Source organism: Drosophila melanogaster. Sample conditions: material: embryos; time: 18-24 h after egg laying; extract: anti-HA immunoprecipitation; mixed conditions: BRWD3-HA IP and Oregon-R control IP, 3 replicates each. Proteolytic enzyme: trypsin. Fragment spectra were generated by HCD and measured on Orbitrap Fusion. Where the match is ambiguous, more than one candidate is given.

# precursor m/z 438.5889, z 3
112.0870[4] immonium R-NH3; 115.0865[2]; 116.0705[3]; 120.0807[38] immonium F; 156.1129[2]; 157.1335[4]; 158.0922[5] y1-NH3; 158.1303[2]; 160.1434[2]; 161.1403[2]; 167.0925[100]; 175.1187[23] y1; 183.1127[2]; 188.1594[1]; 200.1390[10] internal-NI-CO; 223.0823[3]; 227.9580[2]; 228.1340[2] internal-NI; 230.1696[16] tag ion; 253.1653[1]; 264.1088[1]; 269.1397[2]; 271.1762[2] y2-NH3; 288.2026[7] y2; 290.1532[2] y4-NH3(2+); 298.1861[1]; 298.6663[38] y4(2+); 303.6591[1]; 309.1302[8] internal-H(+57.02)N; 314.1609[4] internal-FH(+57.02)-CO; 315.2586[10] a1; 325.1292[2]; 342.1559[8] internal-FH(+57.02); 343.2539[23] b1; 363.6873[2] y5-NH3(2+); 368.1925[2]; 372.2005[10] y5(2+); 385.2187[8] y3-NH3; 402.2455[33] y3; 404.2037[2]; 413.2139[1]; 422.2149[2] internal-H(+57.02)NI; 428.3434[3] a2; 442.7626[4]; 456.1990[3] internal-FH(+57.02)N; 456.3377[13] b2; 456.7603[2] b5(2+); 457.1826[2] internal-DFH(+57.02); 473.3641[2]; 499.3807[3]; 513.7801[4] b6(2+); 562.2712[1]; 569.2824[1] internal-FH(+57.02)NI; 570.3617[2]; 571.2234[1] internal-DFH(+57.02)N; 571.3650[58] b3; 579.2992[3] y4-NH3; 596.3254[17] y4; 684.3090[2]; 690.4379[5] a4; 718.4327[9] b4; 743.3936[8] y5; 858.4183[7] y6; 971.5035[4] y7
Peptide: (+229.16)-LLDFH(+57.02)NIR
Conf.: 0.90
Calculated monoisotopic mass: 1312.7455 Da; Mass error: -0.4 ppm; Explained intensity: 72%; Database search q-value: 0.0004; Protein: Small ribosomal subunit protein eS17 (RpS17, P17704); Taxon: Drosophila melanogaster; Measured neutral mass: 1312.745 Da